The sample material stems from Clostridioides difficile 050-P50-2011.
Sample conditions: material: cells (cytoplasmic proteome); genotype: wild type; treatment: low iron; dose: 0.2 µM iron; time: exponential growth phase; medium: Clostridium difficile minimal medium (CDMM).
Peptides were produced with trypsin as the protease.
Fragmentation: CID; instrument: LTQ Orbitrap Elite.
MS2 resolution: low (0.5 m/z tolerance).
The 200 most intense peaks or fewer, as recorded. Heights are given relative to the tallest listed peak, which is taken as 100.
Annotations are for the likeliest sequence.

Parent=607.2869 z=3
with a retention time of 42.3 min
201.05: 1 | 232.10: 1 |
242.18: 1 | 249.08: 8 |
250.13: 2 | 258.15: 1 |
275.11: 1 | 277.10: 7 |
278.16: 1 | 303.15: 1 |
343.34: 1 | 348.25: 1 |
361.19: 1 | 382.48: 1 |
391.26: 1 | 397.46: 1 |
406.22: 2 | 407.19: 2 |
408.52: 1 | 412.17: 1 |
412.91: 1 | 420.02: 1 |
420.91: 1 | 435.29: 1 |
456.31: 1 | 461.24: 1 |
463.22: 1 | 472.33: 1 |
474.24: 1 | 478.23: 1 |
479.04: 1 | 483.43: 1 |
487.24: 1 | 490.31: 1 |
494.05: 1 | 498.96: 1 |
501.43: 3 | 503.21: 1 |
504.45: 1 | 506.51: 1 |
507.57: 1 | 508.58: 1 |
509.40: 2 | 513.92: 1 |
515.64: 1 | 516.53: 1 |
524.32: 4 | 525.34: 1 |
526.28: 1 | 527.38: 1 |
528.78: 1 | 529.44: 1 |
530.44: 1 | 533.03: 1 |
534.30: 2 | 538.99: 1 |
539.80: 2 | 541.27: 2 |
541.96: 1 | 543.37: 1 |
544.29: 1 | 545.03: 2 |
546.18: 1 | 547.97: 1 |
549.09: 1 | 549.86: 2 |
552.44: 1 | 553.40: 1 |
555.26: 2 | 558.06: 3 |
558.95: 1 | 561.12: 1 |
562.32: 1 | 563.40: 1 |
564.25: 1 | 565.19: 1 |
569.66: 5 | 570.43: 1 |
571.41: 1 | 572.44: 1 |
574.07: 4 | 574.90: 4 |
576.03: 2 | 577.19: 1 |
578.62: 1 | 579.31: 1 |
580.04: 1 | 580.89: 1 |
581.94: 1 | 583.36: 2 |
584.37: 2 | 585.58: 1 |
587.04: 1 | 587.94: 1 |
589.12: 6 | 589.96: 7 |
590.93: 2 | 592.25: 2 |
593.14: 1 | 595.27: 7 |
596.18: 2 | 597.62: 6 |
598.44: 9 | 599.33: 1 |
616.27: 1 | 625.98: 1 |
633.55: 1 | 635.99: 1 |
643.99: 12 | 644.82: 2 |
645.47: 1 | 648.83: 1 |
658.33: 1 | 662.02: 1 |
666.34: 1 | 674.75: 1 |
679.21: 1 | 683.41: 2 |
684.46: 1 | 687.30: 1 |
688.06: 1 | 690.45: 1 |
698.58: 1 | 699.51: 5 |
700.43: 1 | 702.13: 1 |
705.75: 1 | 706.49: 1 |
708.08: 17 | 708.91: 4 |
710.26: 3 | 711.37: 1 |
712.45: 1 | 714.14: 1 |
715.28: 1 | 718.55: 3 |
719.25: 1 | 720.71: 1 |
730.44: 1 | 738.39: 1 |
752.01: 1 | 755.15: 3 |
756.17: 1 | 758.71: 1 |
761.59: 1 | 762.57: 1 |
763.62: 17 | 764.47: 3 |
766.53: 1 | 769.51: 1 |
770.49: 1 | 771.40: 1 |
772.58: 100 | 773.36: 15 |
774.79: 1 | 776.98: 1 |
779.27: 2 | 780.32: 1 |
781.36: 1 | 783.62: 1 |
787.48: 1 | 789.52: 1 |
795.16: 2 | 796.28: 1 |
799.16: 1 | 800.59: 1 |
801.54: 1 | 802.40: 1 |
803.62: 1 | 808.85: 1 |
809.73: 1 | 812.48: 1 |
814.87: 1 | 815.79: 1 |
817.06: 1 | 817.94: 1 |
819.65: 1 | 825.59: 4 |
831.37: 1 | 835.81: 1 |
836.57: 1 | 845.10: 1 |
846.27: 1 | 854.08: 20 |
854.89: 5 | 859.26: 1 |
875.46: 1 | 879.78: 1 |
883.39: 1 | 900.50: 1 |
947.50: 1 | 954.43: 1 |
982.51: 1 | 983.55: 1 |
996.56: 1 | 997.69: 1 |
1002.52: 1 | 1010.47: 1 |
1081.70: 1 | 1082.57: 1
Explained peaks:
524.32  y4
710.26  y6 +GE
501.43  y8++ +YK
558.06  y9++ +I
643.99  y11++ +GD
708.08  y12++ +Q
772.58  y13++ +E
854.08  y14++ +Y
277.10  b2 +LY
534.30  b4 +EQ
584.37  b10++
795.16  b13++ +EYE
763.62  y13-H2O++
249.08  a2
525.34  y4 iso1
711.37  y6 iso1
First choice: LYEQGDIYKGEYEGR
Confidence: 99%
Other candidates: none close
Molecular formula: C81H118N20O28
Calculated monoisotopic mass: 1818.8424 Da
Precursor error: -2.0 ppm
Matched intensity: 46%
Bond coverage: 10 of 14
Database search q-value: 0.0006
Measured neutral mass: 1818.839 Da